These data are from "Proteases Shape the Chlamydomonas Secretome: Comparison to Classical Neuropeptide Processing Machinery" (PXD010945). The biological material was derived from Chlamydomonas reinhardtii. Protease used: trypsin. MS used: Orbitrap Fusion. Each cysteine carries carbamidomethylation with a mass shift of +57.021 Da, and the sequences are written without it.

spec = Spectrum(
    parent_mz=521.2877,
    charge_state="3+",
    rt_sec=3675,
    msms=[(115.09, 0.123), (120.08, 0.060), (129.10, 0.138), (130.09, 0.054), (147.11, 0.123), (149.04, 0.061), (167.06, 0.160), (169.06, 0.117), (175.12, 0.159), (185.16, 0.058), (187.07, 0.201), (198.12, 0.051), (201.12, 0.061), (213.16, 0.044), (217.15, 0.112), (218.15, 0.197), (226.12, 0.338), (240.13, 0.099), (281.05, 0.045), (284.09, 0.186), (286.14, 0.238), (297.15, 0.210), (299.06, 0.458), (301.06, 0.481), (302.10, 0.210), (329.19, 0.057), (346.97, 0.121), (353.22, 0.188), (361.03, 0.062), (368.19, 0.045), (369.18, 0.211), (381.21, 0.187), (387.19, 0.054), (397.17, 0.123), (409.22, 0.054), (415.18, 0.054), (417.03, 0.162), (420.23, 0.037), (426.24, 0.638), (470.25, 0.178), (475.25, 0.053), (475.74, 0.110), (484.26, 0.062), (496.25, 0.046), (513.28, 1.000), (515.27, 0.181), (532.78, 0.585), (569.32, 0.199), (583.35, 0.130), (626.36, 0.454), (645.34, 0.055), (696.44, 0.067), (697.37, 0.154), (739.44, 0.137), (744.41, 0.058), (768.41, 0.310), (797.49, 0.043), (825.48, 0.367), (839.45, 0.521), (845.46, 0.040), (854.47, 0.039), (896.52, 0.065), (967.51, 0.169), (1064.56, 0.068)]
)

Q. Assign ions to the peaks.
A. y1 +R (175.12) | y4 +GHT (470.25) | y5 +V (569.32) | y6 +Q (697.37) | y7 +A (768.41) | y8 +A (839.45) | y8^2+ (420.23) | y9 +Q (967.51) | y9^2+ (484.26) | y10 +P (1064.56) | y10^2+ (532.78) | y12^3+ +LV (426.24) | b2 +EG (187.07) | b3 +V (286.14) | y9-18^2+ (475.25) | y9-17^2+ (475.74) | b2-18 (169.06) | b4-18 (381.21) | PQA internal (297.15) | PQAA internal (368.19) | PQAAQ internal (496.25)

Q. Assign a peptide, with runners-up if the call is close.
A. {"EGVLVPQAAQVGHTR": "99%"}